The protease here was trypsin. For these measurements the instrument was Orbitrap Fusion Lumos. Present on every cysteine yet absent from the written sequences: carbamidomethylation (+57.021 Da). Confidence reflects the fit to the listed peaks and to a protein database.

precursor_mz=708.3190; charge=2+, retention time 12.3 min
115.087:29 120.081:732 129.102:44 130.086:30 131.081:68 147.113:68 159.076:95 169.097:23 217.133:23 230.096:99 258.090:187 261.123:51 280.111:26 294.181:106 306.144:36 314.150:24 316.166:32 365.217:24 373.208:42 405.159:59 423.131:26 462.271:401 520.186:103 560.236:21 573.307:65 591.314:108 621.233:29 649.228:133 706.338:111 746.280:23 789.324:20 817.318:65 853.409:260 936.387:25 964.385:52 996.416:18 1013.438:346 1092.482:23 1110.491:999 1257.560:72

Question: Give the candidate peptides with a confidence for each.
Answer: SAFPCFDEPAFK, very high

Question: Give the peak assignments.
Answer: y9 = 1110.491; imm. F = 120.081; y4 = 462.271; y8 = 1013.438; y7 = 853.409; internal PC = 258.090; internal PCFDE = 649.228; y6 = 706.338; y5 = 591.314; y2 = 294.181; internal PCFD = 520.186; internal PC-CO = 230.096; b2 = 159.076; y10 = 1257.560; y1 = 147.113; a2 = 131.081; y5-H2O = 573.307; internal FPC = 405.159; y1-H2O = 129.102; b3 = 306.144; internal AFP = 316.166; y1-NH3 = 130.086; internal CFD = 423.131; y3 = 365.217; internal PCFDEP = 746.280; internal PA = 169.097; y9-H2O = 1092.482; y8-NH3 = 996.416